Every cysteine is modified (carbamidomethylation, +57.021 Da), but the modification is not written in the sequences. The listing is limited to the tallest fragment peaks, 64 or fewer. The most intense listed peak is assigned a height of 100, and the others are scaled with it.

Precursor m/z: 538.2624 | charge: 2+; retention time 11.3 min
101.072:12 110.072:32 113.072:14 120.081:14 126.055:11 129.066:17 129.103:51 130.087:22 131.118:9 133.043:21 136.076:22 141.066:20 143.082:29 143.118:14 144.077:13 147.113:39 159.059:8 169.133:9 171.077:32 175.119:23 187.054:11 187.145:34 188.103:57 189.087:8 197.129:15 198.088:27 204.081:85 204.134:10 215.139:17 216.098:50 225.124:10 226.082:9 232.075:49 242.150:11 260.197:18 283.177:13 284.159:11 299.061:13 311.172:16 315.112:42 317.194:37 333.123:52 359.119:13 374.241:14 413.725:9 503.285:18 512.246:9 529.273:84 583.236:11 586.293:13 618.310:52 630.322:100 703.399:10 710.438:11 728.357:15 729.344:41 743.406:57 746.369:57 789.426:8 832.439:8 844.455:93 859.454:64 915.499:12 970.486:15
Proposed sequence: CATITPDAAR
Chance of being right: 99%
PTMs: only the fixed ones; Elemental formula: C43H74N14O16S; Share of listed intensity explained: 39%; Organism: Plasmodium falciparum; Measured neutral mass: 1074.510 Da
Ion assignments: a1 = 133.04 | y1 = 175.12 | a2 = 204.08 | b2 = 232.08 | b3-H2O = 315.11 | y3 = 317.19 | b3 = 333.12 | y8-H2O^2 = 413.73 | y5-NH3 = 512.25 | y5 = 529.27 | y6 = 630.32 | y7 = 743.41 | y8 = 844.46 | y9 = 915.50
Probable co-eluting peptide: NTLQDENLK, 2+, precursor 537.78. Ions: y1 = 147.11 | b2 = 216.10 | y2 = 260.20 | y3 = 374.24 | y4 = 503.29 | y5 = 618.31 | y6 = 746.37 | y7 = 859.45

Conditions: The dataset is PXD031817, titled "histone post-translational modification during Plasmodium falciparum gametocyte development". Organism(s): Plasmodium falciparum 3D7. Experimental condition: strain: 3D7; material: gametocytes; extract: acid-extracted histones, in-gel digest. Proteolytic enzyme: trypsin. These spectra were measured on Q Exactive Plus.